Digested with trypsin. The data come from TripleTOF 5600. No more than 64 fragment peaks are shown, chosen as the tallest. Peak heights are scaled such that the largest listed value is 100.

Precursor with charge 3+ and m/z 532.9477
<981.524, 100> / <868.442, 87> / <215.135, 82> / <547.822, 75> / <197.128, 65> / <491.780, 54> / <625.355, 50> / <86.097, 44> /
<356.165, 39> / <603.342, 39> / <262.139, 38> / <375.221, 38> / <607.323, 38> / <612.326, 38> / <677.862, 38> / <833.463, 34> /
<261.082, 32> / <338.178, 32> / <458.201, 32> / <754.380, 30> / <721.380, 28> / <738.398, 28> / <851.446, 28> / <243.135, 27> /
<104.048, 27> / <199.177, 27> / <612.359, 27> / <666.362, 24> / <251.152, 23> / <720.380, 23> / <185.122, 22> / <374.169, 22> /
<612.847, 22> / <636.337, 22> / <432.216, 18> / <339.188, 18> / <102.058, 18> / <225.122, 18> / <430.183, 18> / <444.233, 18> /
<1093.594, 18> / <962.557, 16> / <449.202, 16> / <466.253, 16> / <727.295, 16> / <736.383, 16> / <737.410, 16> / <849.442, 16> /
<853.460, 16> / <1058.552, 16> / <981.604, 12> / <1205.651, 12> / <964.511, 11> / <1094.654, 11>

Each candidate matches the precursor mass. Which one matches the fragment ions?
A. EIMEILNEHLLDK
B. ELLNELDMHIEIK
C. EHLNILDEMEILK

A, which is EIMEILNEHLLDK.

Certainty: almost certain, 99%
Peak assignments: 86.10 is Imm-L/I, 215.14 is a2, 225.12 is b2-H2O, 243.14 is b2, 262.14 is y2, 356.17 is b3-H2O, 374.17 is b3, 375.22 is y3, 547.82 is y9^2, 612.33 is y10^2, 625.36 is y5, 677.86 is y11^2, 736.38 is y6-H2O, 868.44 is y7, 964.51 is y8-NH3, 981.52 is y8, 1205.65 is y10-H2O